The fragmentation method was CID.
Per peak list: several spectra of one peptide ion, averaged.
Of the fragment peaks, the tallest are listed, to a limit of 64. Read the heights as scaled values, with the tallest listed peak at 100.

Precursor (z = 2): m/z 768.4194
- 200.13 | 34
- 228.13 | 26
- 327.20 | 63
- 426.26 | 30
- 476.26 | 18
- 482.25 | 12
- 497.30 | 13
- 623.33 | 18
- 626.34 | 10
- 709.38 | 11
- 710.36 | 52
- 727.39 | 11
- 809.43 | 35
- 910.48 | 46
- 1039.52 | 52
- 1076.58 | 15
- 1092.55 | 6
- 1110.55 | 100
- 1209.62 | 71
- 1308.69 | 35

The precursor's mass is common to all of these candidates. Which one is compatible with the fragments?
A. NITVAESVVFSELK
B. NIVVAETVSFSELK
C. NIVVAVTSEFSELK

NIVVAETVSFSELK, candidate B. Matched fragment ions of the b and y series: 4 for A, 15 for B and 10 for C.

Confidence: 99%
Fragment ions: a2 = 200.13; b2 = 228.13; b3 = 327.20; b4 = 426.26; y4 = 476.26; b5 = 497.30; y5 = 623.33; b6 = 626.34; b7-H2O = 709.38; y6 = 710.36; b7 = 727.39; y7 = 809.43; y8 = 910.48; y9 = 1039.52; y10-H2O = 1092.55; y10 = 1110.55; y11 = 1209.62; y12 = 1308.69